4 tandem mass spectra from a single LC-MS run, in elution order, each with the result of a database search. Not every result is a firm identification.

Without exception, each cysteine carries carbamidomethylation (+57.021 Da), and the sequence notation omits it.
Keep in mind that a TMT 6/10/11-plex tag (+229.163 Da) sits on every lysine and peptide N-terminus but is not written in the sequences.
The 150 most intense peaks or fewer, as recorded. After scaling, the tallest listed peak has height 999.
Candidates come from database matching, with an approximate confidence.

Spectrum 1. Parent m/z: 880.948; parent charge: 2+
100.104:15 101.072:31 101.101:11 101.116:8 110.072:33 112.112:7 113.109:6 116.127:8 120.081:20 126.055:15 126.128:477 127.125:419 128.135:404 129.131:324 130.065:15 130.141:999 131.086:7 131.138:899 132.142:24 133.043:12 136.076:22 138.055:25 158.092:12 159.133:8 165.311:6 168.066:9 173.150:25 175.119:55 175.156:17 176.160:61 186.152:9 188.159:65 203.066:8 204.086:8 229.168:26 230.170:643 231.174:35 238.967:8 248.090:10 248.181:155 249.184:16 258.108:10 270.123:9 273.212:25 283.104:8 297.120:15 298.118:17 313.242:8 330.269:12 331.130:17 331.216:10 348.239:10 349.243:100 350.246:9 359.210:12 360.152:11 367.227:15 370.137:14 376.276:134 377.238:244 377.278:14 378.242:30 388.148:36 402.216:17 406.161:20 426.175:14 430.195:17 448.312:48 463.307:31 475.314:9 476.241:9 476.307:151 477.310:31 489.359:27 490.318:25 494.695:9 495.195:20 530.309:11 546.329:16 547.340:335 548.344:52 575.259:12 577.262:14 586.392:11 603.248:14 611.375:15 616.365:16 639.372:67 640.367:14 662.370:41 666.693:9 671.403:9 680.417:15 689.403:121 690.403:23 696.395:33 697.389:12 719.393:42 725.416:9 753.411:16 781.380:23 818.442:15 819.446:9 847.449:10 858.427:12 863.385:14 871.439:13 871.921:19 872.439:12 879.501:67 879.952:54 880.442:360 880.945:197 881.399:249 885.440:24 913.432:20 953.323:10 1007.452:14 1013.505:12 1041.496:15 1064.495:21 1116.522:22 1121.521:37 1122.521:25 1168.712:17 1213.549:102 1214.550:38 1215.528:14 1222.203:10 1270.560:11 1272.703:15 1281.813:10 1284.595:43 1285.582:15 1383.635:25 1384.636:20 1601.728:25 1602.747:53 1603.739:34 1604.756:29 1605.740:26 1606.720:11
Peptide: FVYGGCQGN(+0.98)GNK as its M+1 isotope
Conf.: highly likely
Runners-up: none
Residues whose order the peaks leave open: none
Ion assignments: 101.072 = Imm-Q, 120.081 = Imm-F, 126.128 = reporter ion, 127.125 = reporter ion, 128.135 = reporter ion, 129.131 = reporter ion, 130.141 = reporter ion, 131.138 = reporter ion, 132.142 = reporter ion isotope, 133.043 = Imm-C(cam), 136.076 = Imm-Y, 230.170 = cleaved tag, 231.174 = cleaved tag isotope, 349.243 = a1, 350.246 = a1 isotope, 376.276 = y1, 377.238 = b1, 377.278 = y1 isotope, 378.242 = b1 isotope, 448.312 = a2, 476.307 = b2, 477.310 = b2 isotope, 490.318 = y2, 530.309 = y3-NH3, 547.340 = y3, 548.344 = y3 isotope, 611.375 = a3, 639.372 = b3, 662.370 = y4, 696.395 = b4, 719.393 = y5, 725.416 = a5, 753.411 = b5, 847.449 = y6, 871.439 = precursor-H2O++, 871.921 = precursor-NH3++, 880.442 = precursor++, 880.945 = precursor++ isotope, 913.432 = b6, 1013.505 = a7, 1041.496 = b7, 1064.495 = y8, 1121.521 = y9, 1122.521 = y9 isotope, 1213.549 = b9, 1214.550 = b9 isotope, 1270.560 = b10, 1284.595 = y10, 1383.635 = y11, 1384.636 = y11 isotope

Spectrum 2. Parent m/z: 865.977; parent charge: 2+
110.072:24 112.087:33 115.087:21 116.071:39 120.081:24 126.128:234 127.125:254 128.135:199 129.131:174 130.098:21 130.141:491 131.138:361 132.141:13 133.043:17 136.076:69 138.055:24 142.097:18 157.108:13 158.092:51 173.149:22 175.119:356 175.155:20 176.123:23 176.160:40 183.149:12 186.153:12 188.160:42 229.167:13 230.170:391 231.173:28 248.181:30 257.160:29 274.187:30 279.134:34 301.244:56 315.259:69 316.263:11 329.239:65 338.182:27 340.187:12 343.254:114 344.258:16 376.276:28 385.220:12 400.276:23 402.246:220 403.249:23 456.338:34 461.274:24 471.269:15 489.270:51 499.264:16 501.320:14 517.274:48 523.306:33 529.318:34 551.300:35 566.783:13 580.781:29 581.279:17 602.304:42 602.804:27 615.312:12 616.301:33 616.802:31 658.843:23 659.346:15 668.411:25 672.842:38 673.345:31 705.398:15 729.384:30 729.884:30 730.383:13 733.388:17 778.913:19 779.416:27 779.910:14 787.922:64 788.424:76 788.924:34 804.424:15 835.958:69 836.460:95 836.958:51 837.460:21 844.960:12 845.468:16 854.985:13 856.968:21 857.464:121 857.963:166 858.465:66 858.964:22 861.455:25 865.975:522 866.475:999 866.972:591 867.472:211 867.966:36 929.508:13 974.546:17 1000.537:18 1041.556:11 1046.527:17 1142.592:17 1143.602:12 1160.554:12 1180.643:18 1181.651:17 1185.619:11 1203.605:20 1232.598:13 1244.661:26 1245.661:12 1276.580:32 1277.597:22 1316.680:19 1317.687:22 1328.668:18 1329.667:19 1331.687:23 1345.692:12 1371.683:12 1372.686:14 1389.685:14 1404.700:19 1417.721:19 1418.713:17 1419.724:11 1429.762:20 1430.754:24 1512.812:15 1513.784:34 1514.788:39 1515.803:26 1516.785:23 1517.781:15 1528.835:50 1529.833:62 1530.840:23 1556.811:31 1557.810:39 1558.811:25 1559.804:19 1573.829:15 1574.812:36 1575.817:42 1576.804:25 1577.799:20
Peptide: LGEYGFQNALLVR + a sodium ion in place of a proton (+21.982 Da) (site open)
Conf.: about even
Runners-up: LGEYGFQNALIVR and a sodium ion in place of a proton (+21.982 Da), position not fixed by the fragments (about even)
Ion assignments (first sequence): 112.087 = Imm-R-NH3, 120.081 = Imm-F, 126.128 = reporter ion, 127.125 = reporter ion, 128.135 = reporter ion, 129.131 = reporter ion, 130.141 = reporter ion, 131.138 = reporter ion, 132.141 = reporter ion isotope, 136.076 = Imm-Y, 157.108 = y1-H2O, 158.092 = y1-NH3, 175.119 = y1, 176.123 = y1 isotope, 230.170 = cleaved tag, 231.173 = cleaved tag isotope, 257.160 = y2-NH3, 274.187 = y2, 315.259 = a1, 316.263 = a1 isotope, 343.254 = b1, 344.258 = b1 isotope, 400.276 = b2, 523.306 = a3, 551.300 = b3, 668.411 = y6-NH3, 856.968 = precursor-H2O++, 857.464 = precursor-NH3++, 857.963 = precursor-NH3++ isotope, 858.465 = precursor-NH3++ 2nd isotope, 858.964 = precursor-NH3++ 3rd isotope, 865.975 = precursor++, 866.475 = precursor++ isotope, 866.972 = precursor++ 2nd isotope, 867.472 = precursor++ 3rd isotope, 1160.554 = b8, 1180.643 = y10, 1181.651 = y10 isotope

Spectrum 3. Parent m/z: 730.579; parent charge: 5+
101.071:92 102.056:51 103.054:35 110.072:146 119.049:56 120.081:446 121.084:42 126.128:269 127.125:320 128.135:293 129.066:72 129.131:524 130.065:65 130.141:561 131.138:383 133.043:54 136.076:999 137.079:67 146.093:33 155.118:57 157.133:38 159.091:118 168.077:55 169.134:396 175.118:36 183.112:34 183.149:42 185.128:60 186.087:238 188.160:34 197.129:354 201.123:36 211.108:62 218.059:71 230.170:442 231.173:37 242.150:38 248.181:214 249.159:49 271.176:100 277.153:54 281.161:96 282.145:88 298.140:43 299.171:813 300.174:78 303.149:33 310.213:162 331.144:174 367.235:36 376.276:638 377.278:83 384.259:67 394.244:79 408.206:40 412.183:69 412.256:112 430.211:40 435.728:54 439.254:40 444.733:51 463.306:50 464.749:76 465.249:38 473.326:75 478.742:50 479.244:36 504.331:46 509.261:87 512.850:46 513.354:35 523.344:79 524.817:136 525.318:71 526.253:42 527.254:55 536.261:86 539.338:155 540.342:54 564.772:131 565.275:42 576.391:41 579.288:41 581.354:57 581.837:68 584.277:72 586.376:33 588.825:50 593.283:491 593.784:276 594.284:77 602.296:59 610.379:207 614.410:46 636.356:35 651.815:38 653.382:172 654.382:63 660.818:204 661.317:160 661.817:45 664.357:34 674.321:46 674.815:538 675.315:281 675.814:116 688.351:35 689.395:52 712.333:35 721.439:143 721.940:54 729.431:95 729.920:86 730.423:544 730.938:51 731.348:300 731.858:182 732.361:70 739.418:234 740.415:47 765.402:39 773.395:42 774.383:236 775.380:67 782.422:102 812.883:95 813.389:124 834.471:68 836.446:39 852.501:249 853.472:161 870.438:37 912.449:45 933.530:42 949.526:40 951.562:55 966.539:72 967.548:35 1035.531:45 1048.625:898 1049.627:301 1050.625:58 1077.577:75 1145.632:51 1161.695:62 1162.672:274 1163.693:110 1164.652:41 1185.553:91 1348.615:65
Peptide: GEADAM(+15.99)SLDGGYIYIAGQCGLVPVLAENYK
Conf.: highly likely
Runners-up: none
Residues whose order the peaks leave open: G1-D4, A5-V22, P23-V24
Ion assignments: 101.071 = Imm-Q, 102.056 = Imm-E, 126.128 = reporter ion, 127.125 = reporter ion, 128.135 = reporter ion, 129.131 = reporter ion, 130.141 = reporter ion, 131.138 = reporter ion, 133.043 = Imm-C(cam), 136.076 = Imm-Y, 137.079 = Imm-Y isotope, 230.170 = cleaved tag, 231.173 = cleaved tag isotope, 242.150 = int(IAG), 310.213 = int(LVP), 331.144 = int(CGL), 367.235 = int(GLVP), 376.276 = y1, 377.278 = y1 isotope, 430.211 = int(CGLV), 539.338 = y2, 540.342 = y2 isotope, 581.837 = y8++, 602.296 = b4, 636.356 = y3-NH3, 653.382 = y3, 654.382 = y3 isotope, 765.402 = y4-NH3, 782.422 = y4, 836.446 = y5-NH3, 853.472 = y5, 949.526 = y6-NH3, 966.539 = y6, 967.548 = y6 isotope, 1145.632 = y8-NH3, 1162.672 = y8, 1185.553 = b11-CH4SO, 1348.615 = b12-CH4SO

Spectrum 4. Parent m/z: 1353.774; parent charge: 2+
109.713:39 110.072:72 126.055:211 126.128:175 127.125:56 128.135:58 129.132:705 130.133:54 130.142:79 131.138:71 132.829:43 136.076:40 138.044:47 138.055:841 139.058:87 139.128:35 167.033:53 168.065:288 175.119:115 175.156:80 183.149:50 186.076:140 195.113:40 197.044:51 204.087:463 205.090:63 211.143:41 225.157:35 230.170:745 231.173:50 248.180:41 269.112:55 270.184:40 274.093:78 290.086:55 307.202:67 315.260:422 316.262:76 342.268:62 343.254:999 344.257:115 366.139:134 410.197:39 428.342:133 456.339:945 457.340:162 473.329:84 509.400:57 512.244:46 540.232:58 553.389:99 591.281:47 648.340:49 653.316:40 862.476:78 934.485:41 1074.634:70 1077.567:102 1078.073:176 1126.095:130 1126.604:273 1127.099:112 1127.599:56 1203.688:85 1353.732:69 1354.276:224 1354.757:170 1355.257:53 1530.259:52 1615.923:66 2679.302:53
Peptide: LLPPPSEELALNELVTLTCLVR
Conf.: highly likely
Runners-up: none
Residues whose order the peaks leave open: P4-N12, L14-V15, T16-L17, T18-V21
Ion assignments: 126.128 = reporter ion, 127.125 = reporter ion, 128.135 = reporter ion, 129.132 = reporter ion, 130.133 = reporter ion, 130.142 = reporter ion, 131.138 = reporter ion, 175.119 = y1, 183.149 = int(LP-CO), 195.113 = int(PP), 211.143 = int(LP), 230.170 = cleaved tag, 231.173 = cleaved tag isotope, 315.260 = a1, 316.262 = a1 isotope, 343.254 = b1, 344.257 = b1 isotope, 428.342 = a2, 456.339 = b2, 457.340 = b2 isotope, 540.232 = int(PPSEE), 553.389 = b3, 648.340 = y5, 653.316 = int(PPSEEL), 862.476 = y7, 1074.634 = y9, 1077.567 = y19++, 1078.073 = y19++ isotope, 1126.095 = y20++, 1126.604 = y20++ isotope, 1127.099 = y20++ 2nd isotope, 1127.599 = y20++ 3rd isotope, 1203.688 = y10

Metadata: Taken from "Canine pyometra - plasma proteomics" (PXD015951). Sample source (organism): Canis lupus familiaris. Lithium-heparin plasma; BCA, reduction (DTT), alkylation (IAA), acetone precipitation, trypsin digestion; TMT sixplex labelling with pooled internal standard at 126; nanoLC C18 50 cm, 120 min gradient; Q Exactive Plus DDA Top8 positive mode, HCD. Cleaved with trypsin. The instrument used was Q Exactive Plus.